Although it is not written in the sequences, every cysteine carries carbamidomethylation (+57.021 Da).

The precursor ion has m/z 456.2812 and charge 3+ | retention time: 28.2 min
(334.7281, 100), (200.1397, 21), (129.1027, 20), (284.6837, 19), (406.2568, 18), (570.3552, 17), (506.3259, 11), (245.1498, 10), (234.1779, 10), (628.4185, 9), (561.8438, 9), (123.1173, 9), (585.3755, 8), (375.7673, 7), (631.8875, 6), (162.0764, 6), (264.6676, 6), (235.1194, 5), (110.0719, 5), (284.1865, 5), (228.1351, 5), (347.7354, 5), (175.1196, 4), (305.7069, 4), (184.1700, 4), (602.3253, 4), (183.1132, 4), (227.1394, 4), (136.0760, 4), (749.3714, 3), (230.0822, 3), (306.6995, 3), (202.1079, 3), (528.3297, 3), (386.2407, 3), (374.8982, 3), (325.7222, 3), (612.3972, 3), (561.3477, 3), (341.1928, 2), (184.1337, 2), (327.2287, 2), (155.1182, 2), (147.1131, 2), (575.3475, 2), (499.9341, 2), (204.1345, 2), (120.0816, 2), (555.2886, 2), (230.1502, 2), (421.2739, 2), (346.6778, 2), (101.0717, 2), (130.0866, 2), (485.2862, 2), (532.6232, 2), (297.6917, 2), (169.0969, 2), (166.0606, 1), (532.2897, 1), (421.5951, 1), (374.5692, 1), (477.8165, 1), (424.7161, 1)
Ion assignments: {"101.0717": "imm Q", "175.1196": "y(1)", "200.1397": "a(2)", "228.1351": "b(2)", "306.6995": "y(5)²⁺", "421.2739": "y(7)²⁺", "477.8165": "y(8)²⁺", "506.3259": "y(9)²⁺", "561.3477": "y(10)-H2O²⁺", "561.8438": "y(10)-NH3²⁺", "570.3552": "y(10)²⁺", "612.3972": "y(5)"}
Candidates, best first:
1) NIQGITKPAIRR, probability 0.99
Modifications: none | Calculated mass: 1365.8205 Da | Precursor mass error: +1.0 ppm | Backbone bonds with an ion: 6 of 11 | Measured neutral mass: 1365.822 Da | Peptide ends: one end was not made by the enzyme

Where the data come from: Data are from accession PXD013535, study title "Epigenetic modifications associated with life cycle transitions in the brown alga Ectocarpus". Derived from Ectocarpus siliculosus. The sample: strain: Ec32; material: histones from isolated nuclei; extract: acid-extracted histones, SDS-PAGE gel band, protease digest. Digestion: trypsin. Precursors were fragmented using HCD; instrument: Q Exactive HF-X.